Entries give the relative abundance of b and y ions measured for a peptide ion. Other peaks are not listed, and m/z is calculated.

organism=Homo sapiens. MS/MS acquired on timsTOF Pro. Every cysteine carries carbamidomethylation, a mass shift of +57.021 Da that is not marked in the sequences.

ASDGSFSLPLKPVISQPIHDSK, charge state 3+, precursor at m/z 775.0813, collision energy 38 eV
(234.145, 647) "y2"
(274.103, 992) "b3"
(331.125, 471) "b4"
(418.157, 415) "b5"
(486.231, 535) "y4"
(610.835, 999) "y11++"
(650.351, 626) "b13++"
(652.257, 63) "b7"
(674.883, 598) "y12++"
(696.367, 837) "y6"
(706.893, 626) "b14++"
(731.425, 528) "y13++"
(750.409, 373) "b15++"
(765.341, 506) "b8"
(779.951, 697) "y14++"
(824.426, 802) "y7"
(836.493, 633) "y15++"
(880.009, 514) "y16++"
(911.458, 872) "y8"
(953.543, 900) "y17++"
(975.478, 415) "b10"
(997.060, 654) "y18++"
(1024.542, 401) "y9"
(1025.570, 289) "y19++"
(1083.084, 542) "y20++"
(1123.611, 436) "y10"
(1126.600, 345) "y21++"
(1220.663, 359) "y11"
(1348.758, 408) "y12"
(1461.842, 289) "y13"

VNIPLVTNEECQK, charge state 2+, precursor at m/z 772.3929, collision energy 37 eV
(327.203, 658) "b3"
(424.255, 612) "b4"
(636.408, 496) "b6"
(908.378, 480) "y7"
(1007.446, 728) "y8"
(1120.530, 70) "y9"
(1217.583, 999) "y10"

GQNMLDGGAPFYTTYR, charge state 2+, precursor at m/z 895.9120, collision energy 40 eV
(300.130, 492) "b3"
(338.182, 539) "y2"
(431.171, 999) "b4"
(439.230, 388) "y3"
(540.278, 233) "y4"
(659.282, 295) "b6"
(844.362, 404) "b9"
(850.409, 191) "y6"
(947.462, 321) "y7"
(1075.521, 150) "y9"
(1132.542, 719) "y10"
(1247.569, 326) "y11"
(1251.546, 228) "b12"
(1360.653, 719) "y12"

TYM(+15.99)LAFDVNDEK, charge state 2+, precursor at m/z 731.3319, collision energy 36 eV
(265.118, 999) "b2"
(276.155, 582) "y2"
(391.182, 540) "y3"
(412.154, 966) "b3"
(505.225, 473) "y4"
(525.238, 379) "b4"
(596.275, 862) "b5"
(604.294, 355) "y5"
(719.321, 455) "y6"
(743.343, 412) "b6"
(858.370, 369) "b7"
(866.389, 544) "y7"
(937.426, 857) "y8"
(1050.510, 587) "y9"
(1197.546, 701) "y10"

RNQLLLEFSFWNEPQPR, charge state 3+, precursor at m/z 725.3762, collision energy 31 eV
(272.172, 585) "y2"
(434.256, 871) "b7++"
(497.283, 378) "y4"
(507.790, 682) "b8++"
(512.294, 560) "b4"
(625.378, 524) "b5"
(626.326, 536) "y5"
(738.462, 743) "b6"
(740.369, 786) "y6"
(867.505, 999) "b7"
(926.448, 238) "y7"
(1014.573, 414) "b8"
(1073.516, 335) "y8"
(1101.605, 305) "b9"
(1160.548, 700) "y9"
(1248.674, 804) "b10"

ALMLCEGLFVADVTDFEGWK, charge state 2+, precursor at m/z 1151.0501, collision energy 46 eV
(429.253, 669) "b4"
(718.326, 490) "b6"
(775.348, 651) "b7"
(781.352, 428) "y6"
(882.399, 321) "y7"
(888.432, 392) "b8"
(981.468, 616) "y8"
(1035.500, 660) "b9"
(1096.495, 482) "y9"
(1134.569, 446) "b10"
(1167.532, 999) "y10"
(1266.600, 473) "y11"
(1413.668, 464) "y12"

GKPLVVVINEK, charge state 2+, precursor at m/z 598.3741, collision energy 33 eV
(396.261, 596) "b4"
(495.329, 310) "b5"
(503.282, 999) "y4"
(602.351, 302) "y5"
(701.419, 743) "y6"
(800.488, 403) "y7"
(913.572, 627) "y8"
(1010.624, 480) "y9"

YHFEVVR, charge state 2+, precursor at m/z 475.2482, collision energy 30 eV
(301.130, 473) "b2"
(373.256, 434) "y3"
(448.198, 365) "b3"
(502.298, 734) "y4"
(577.241, 384) "b4"
(649.367, 999) "y5"
(676.309, 373) "b5"
(786.426, 188) "y6"

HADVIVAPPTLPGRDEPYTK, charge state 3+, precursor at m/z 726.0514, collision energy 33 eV
(324.130, 952) "b3"
(353.698, 617) "b7++"
(402.224, 229) "b8++"
(411.224, 670) "y3"
(423.199, 605) "b4"
(508.277, 447) "y4"
(531.764, 505) "y9++"
(536.283, 411) "b5"
(588.306, 488) "y10++"
(635.351, 999) "b6"
(637.319, 770) "y5"
(706.388, 658) "b7"
(735.883, 887) "y13++"
(771.402, 870) "y14++"
(820.936, 129) "y15++"
(877.478, 464) "y16++"
(908.447, 411) "y7"
(965.469, 529) "y8"
(984.525, 594) "y18++"
(1001.541, 276) "b10"
(1015.521, 405) "b19++"
(1020.044, 617) "y19++"
(1062.521, 417) "y9"
(1175.605, 276) "y10"
(1470.759, 259) "y13"

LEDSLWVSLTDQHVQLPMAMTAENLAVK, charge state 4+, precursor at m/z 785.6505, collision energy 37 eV
(445.193, 390) "b4"
(488.760, 689) "y9++"
(544.345, 999) "y5"
(558.277, 443) "b5"
(673.388, 262) "y6"
(744.356, 427) "b6"
(744.425, 347) "y7"
(812.404, 246) "b14++"
(843.425, 283) "b7"
(845.473, 652) "y8"
(932.976, 433) "b16++"
(976.513, 166) "y9"
(1047.550, 619) "y10"
(1105.569, 513) "y20++"
(1178.591, 240) "y11"
(1198.619, 353) "y22++"
(1275.644, 534) "y12"
(1388.728, 203) "y13"

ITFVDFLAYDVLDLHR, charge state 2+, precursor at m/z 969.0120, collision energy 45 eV
(312.178, 523) "y2"
(362.207, 999) "b3"
(425.262, 552) "y3"
(461.276, 276) "b4"
(540.289, 776) "y4"
(576.303, 905) "b5"
(653.373, 347) "y5"
(723.371, 306) "b6"
(752.441, 470) "y6"
(867.468, 447) "y7"
(907.492, 264) "b8"
(1030.532, 441) "y8"
(1101.569, 317) "y9"
(1214.653, 523) "y10"
(1284.651, 394) "b11"
(1397.735, 370) "b12"
(1476.748, 411) "y12"

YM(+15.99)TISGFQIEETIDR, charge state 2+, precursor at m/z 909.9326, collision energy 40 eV
(290.146, 457) "y2"
(311.106, 659) "b2"
(412.154, 600) "b3"
(504.278, 685) "y4"
(525.238, 653) "b4"
(612.270, 653) "b5"
(633.320, 424) "y5"
(669.291, 294) "b6"
(762.363, 842) "y6"
(816.360, 666) "b7"
(875.447, 640) "y7"
(944.418, 568) "b8"
(1003.505, 738) "y8"
(1057.502, 392) "b9"
(1207.595, 398) "y10"
(1294.627, 444) "y11"
(1508.759, 999) "y13"

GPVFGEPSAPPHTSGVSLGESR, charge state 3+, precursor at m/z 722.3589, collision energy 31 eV
(254.150, 629) "b3"
(401.218, 223) "b4"
(448.215, 248) "y4"
(458.240, 455) "b5"
(561.299, 248) "y5"
(587.282, 999) "b6"
(587.288, 410) "b12++"
(648.331, 325) "y6"
(662.336, 406) "y13++"
(747.400, 268) "y7"
(789.897, 520) "y16++"
(804.421, 560) "y8"
(882.929, 300) "y18++"
(891.453, 146) "y9"
(952.463, 467) "b20++"
(956.463, 828) "y19++"
(992.501, 779) "y10"
(1005.998, 386) "y20++"
(1323.665, 175) "y13"

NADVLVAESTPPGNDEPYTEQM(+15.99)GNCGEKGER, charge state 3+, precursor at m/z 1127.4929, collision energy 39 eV
(400.183, 382) "b4"
(489.278, 634) "y4"
(513.267, 765) "b5"
(612.335, 525) "b6"
(618.321, 394) "y5"
(641.269, 662) "y11++"
(683.372, 428) "b7"
(812.415, 314) "b8"
(886.372, 440) "y15++"
(899.447, 360) "b9"
(950.894, 51) "y16++"
(1000.495, 331) "b10"
(1190.992, 999) "y21++"
(1241.516, 365) "y22++"
(1285.032, 382) "y23++"
(1385.072, 605) "y25++"
(1434.606, 337) "y26++"
(1491.148, 303) "y27++"
(1603.680, 382) "b30++"